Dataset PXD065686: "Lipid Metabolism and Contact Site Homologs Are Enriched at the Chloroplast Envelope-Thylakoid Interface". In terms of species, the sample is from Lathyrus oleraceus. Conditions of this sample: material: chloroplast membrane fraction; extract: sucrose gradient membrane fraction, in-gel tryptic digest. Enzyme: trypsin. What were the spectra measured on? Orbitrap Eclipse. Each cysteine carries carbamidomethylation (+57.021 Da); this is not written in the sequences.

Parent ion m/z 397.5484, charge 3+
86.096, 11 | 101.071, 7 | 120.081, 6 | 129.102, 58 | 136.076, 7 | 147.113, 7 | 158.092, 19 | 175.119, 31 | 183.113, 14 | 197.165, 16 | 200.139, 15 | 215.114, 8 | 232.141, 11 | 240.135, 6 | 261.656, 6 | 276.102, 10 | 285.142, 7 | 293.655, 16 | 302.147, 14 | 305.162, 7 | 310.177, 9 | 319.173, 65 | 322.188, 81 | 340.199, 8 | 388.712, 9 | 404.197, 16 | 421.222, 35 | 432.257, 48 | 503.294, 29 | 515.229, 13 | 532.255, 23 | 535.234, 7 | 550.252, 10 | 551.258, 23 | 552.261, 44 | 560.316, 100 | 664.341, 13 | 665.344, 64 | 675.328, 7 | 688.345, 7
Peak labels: 175.119 (y1), 232.141 (y2), 319.173 (y3), 432.257 (y4), 503.294 (y5), 560.316 (y6), 404.197 (b3), 532.255 (b4), 688.345 (b6), 158.092 (y1-NH3), 215.114 (y2-NH3), 302.147 (y3-NH3), 240.135 (b2-NH3), 120.081 (b2-H2O++), 340.199 (b3-CH4SO), 515.229 (b4-NH3), 276.102 (internal-QM(ox)), 86.096 (imm L/I), 101.071 (imm Q)
Matches: {"KQM(ox)QVGALSGR": "99%"}
PTMs: oxidation on M3; Chemical formula: C48H87N17O16S; Share of listed intensity explained: 49%; Bonds covered: 8 of 10; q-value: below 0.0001; Measured neutral mass: 1189.623 Da; Stretches of unproven order: K1-M3